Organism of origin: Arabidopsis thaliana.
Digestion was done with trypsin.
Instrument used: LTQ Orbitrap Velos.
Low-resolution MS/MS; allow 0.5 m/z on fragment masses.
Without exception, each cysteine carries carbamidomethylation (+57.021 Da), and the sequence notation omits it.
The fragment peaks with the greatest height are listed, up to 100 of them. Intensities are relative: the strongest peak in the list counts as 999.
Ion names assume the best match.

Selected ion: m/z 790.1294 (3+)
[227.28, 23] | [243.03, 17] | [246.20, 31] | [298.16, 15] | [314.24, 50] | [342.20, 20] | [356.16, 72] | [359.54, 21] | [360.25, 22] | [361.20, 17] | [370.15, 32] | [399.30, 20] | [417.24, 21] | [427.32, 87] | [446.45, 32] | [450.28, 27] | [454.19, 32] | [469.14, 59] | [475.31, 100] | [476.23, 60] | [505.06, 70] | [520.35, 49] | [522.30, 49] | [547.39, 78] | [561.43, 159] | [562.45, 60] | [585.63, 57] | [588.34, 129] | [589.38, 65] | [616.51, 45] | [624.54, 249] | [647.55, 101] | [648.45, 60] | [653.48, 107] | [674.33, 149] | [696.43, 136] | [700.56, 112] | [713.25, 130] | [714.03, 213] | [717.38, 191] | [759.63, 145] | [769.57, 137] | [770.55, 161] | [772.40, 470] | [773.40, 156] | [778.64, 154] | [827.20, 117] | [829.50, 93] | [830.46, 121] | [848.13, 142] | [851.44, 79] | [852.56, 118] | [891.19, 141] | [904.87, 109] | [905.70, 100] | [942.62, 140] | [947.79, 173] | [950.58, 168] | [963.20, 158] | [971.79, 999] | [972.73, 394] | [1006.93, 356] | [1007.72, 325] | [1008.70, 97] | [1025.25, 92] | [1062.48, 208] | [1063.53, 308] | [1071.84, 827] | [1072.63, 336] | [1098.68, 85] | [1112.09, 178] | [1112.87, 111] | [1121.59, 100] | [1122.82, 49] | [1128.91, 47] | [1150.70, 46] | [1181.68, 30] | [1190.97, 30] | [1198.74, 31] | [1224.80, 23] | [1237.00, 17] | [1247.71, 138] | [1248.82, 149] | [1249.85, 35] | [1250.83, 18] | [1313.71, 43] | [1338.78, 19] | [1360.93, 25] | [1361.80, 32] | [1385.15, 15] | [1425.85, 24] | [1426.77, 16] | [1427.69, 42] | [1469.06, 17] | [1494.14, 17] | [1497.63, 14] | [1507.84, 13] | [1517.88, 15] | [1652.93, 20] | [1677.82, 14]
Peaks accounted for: 227.28 = b2 | 246.20 = y2 | 342.20 = y3-NH3 | 356.16 = b3 | 427.32 = b4 | 446.45 = y4 | 505.06 = b9(2+) | 561.43 = y5 or b10(2+) | 624.54 = y11(2+) | 653.48 = b12(2+) | 674.33 = y6 | 769.57 = y7-H2O | 770.55 = y7-NH3 | 848.13 = b15(2+) | 852.56 = a8 | 904.87 = b16(2+) | 950.58 = y8 | 971.79 = y17(2+) | 1006.93 = y18(2+) | 1062.48 = b19(2+) or y19-H2O(2+) | 1063.53 = y9 | 1071.84 = y19(2+) | 1112.09 = b20(2+) | 1121.59 = b10 | 1150.70 = y10 | 1247.71 = y11 | 1360.93 = y12
Potential peptides:
- ILEAPVEQKLPSLYLLDSIVK | 99%
Modified residues: none
Precursor error: -0.1 ppm
Neutral mass: 2367.366 Da
Residues whose order the peaks leave open: P5-K9, Y14-L15, S18-I19